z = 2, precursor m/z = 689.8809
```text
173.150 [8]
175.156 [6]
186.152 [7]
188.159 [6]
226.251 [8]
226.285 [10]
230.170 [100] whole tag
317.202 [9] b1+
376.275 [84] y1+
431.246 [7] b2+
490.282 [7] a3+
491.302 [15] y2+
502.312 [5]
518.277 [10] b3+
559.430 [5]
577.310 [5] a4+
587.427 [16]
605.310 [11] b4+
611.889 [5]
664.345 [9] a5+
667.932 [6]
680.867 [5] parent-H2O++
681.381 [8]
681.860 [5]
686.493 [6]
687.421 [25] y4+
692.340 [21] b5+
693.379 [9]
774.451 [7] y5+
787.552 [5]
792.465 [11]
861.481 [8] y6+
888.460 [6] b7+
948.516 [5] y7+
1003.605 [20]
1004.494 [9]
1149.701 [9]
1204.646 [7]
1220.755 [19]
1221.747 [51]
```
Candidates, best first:
- (+229.16)-SNSSSPVDK(+229.16) [near certain, 99%]
Calculated mass: 1377.7506 Da; Error: -2.4 ppm; Intensity explained: 58%; Bond coverage: 7 of 8; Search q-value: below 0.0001

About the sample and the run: The material is from Homo sapiens. Recorded for this sample: strain: SaOS-2; material: osteosarcoma cells; tmt mix: MST4 overexpression and empty vector control, three replicates each. The proteins underwent trypsin digestion. Fragmentation by HCD; spectra measured on Orbitrap Fusion.